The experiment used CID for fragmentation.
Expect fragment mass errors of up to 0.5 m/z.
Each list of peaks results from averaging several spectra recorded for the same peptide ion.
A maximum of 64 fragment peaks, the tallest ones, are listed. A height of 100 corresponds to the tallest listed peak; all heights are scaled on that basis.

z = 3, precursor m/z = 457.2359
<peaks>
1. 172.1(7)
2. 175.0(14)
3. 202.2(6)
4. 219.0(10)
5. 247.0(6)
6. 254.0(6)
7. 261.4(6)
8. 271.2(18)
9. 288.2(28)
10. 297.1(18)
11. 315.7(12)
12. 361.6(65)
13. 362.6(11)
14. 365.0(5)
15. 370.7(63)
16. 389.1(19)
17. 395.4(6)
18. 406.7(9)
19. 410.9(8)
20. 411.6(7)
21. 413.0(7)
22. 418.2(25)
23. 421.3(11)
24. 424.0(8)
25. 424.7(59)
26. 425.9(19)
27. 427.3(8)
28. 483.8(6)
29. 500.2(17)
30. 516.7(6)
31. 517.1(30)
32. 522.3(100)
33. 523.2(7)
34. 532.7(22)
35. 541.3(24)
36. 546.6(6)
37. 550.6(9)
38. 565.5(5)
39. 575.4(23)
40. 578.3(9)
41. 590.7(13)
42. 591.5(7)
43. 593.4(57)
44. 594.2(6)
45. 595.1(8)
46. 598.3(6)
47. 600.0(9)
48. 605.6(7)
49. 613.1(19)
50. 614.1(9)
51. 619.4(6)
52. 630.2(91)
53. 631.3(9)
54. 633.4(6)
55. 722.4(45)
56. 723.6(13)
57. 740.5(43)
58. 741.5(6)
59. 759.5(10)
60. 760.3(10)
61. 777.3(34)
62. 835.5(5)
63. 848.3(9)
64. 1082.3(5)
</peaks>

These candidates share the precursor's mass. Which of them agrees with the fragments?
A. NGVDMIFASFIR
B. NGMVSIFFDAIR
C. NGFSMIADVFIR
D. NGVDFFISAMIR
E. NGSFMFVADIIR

Candidate A. b and y ion matches: 18 for A, 5 for B, 5 for C, 7 for D and 6 for E.

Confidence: near certain
Peak identities:
- b2, 172.1
- y1, 175.0
- b3 or y2-NH3, 271.2
- y2, 288.2
- y5++, 297.1
- b6++, 315.7
- y6++, 370.7
- b7++, 389.1
- y3-NH3 or y7-H2O++, 418.2
- b8++, 424.7
- y7++, 427.3
- y8-H2O++, 483.8
- b5-NH3, 500.2
- b5, 517.1
- y4, 522.3
- y4 isotope, 523.2
- b10-H2O++, 532.7
- y9++, 550.6
- y5-H2O, 575.4
- y5, 593.4
- b11++, 598.3
- y10++, 600.0
- y11-H2O++, 619.4
- b6, 630.2
- b6 isotope, 631.3
- y6, 740.5
- y6 isotope, 741.5
- b7, 777.3
- y7-H2O, 835.5
- b8, 848.3